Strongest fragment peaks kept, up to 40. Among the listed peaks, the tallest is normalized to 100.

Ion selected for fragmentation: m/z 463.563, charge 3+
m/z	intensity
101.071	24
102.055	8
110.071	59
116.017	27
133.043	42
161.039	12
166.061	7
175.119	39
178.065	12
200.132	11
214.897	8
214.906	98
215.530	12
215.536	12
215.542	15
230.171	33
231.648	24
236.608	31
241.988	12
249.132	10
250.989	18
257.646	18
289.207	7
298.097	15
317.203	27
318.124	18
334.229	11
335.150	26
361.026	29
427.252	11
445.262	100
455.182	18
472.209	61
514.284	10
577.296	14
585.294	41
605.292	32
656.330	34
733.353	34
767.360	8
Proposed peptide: [TMT6plex]-SQC[Carbamidomethyl]QAIHC[Carbamidomethyl]R
Est. probability: 99%
Close rivals: nothing close
Elemental formula: C52[13C]4H94N19[15N]O17S2
Calculated monoisotopic mass: 1387.6652 Da
Bond coverage: 8 of 8
From protein: Leukotriene A-4 hydrolase (LTA4H, P09960)
Residues: 134-142
Protein's organism: Homo sapiens
Precursor neutral mass: 1387.667 Da
Marked peaks:
101.071	24	imm(Q)
102.055	8	unknown
110.071	59	imm(H)
116.017	27	unknown
133.043	42	imm(C(cam))
161.039	12	unknown
166.061	7	unknown
175.119	39	y1+
178.065	12	unknown
200.132	11	unknown
214.897	8	unknown
214.906	98	unknown
215.530	12	unknown
215.536	12	unknown
215.542	15	unknown
230.171	33	intact tag
231.648	24	unknown
236.608	31	y3++
241.988	12	unknown
249.132	10	unknown
250.989	18	unknown
257.646	18	unknown
289.207	7	a1+
298.097	15	int(HC[Carbamidomethyl])
317.203	27	b1+
318.124	18	y2-NH3+
334.229	11	unknown
335.150	26	y2+
361.026	29	unknown
427.252	11	b2-H2O+
445.262	100	b2+
455.182	18	y3-NH3+
472.209	61	y3+
514.284	10	unknown
577.296	14	a3+
585.294	41	y4+
605.292	32	b3+
656.330	34	y5+
733.353	34	b4+
767.360	8	y6-NH3+

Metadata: The material is from Homo sapiens. Conditions of this sample: strain: iPSC line with NKX2-1 GFP and SFTPC tdTomato reporters; material: iPSC-derived alveolar epithelial type 2 cells; genotype: doxycycline-inducible KRAS G12D in AAVS1; extract: whole proteome; tmt mix: doxycycline vs vehicle. The digesting enzyme was trypsin. Instrument | Q Exactive HF-X. These are deconvoluted peaks, so an ion of higher charge, the precursor included, can appear at its 1+ m/z.